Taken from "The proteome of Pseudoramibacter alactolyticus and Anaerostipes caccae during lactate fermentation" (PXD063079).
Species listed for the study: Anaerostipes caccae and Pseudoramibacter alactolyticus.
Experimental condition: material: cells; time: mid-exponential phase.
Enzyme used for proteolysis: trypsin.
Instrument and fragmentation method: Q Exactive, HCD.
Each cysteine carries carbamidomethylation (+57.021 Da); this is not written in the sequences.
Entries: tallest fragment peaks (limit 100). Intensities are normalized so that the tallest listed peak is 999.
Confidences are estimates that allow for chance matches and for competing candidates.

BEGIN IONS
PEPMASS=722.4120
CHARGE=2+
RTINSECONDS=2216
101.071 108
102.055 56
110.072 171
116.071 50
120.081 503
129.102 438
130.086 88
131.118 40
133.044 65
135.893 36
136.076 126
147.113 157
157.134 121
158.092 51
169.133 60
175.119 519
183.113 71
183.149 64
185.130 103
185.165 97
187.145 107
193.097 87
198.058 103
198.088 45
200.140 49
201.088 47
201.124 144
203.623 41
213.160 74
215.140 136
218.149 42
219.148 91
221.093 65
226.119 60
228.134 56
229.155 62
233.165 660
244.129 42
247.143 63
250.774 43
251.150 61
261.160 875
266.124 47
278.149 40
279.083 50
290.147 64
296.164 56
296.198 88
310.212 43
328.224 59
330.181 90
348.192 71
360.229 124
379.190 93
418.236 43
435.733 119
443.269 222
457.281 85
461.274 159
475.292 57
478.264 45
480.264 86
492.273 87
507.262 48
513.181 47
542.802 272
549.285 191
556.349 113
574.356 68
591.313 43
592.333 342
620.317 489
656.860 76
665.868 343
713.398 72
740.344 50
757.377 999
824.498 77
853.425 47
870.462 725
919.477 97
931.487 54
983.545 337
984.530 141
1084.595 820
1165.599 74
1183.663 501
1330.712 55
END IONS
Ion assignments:
  110.07 Imm-H
  120.08 Imm-F
  158.09 y1-NH3+
  175.12 y1+
  183.11 int VT-H2O
  187.15 int TL-CO
  201.12 int VT
  215.14 int TL
  219.15 int FV-CO
  233.17 a2+
  244.13 int KD
  247.14 int FV
  251.15 int LH
  261.16 b2+
  290.15 y2+
  310.21 int TLL-H2O
  328.22 int TLL
  330.18 int FVT-H2O
  348.19 int FVT
  360.23 b3+
  379.19 y6++
  418.24 y3+
  435.73 y7++
  443.27 b4-H2O+
  461.27 b4+
  492.27 y8++
  542.80 y9++
  549.29 y4+
  556.35 b5-H2O+
  574.36 b5+
  592.33 y10++
  620.32 y5+
  656.86 y11-H2O++
  665.87 y11++
  713.40 parent-H2O++
  740.34 y6-NH3+
  757.38 y6+
  824.50 b7+
  853.43 y7-NH3+
  870.46 y7+
  983.55 y8+
  1084.60 y9+
  1183.66 y10+
  1330.71 y11+
Likeliest peptide: IFVTLLHAMKDR [0.99]
Precursor error: +1.8 ppm
Observed mass: 1442.809 Da